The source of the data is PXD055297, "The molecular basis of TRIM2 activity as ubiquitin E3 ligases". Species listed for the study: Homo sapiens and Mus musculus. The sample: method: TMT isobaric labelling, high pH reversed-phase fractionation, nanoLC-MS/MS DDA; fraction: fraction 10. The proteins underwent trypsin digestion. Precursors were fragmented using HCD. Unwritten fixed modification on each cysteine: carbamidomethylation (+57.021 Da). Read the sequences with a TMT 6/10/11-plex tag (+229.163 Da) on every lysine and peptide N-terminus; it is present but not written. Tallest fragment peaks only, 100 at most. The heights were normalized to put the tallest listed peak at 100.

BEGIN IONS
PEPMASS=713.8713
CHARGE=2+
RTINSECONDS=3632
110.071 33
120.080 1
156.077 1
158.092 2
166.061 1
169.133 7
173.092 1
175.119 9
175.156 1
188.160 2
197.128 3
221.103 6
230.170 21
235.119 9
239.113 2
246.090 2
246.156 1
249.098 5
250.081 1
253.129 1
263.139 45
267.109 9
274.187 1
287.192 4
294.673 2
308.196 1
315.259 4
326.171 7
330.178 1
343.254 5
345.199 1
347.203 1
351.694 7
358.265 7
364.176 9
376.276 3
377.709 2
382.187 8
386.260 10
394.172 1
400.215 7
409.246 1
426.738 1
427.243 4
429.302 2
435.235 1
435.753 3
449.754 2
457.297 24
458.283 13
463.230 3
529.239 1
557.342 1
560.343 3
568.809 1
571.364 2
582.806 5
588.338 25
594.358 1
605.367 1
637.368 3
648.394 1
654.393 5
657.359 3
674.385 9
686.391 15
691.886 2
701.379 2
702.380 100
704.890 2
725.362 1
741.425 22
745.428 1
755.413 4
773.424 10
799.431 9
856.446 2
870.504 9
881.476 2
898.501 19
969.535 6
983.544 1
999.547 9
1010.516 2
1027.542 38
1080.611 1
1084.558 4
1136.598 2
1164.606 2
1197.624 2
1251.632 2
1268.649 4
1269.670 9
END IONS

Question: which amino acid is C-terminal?
Phenylalanine, i.e. F.

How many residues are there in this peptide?
It has 11 residues.

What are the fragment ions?
263.139: y2, 529.239: y4, 725.362: y6, 287.192: b1, 386.260: b2, 457.297: b3, 588.338: b4, 702.380: b5, 799.431: b6, 898.501: b7, 1027.542: b8, 1164.606: b9, 582.806: b9++, 382.187: y3-H2O, 881.476: b7-NH3, 1010.516: b8-NH3, 358.265: a2, 429.302: a3, 560.343: a4, 674.385: a5, 870.504: a7, 999.547: a8, 169.133: int(PV-CO), 197.128: int(PV), 235.119: int(HP), 239.113: int(EH-CO), 246.090: int(MN), 249.098: int(EH-H2O), 267.109: int(EH), 326.171: int(PVE), 463.230: int(PVEH), 110.071: immonium H, 120.080: immonium F, 230.170: tag ion

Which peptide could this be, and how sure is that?
GVAMNPVEHPF
Match confidence: 99%
Other candidates: n/a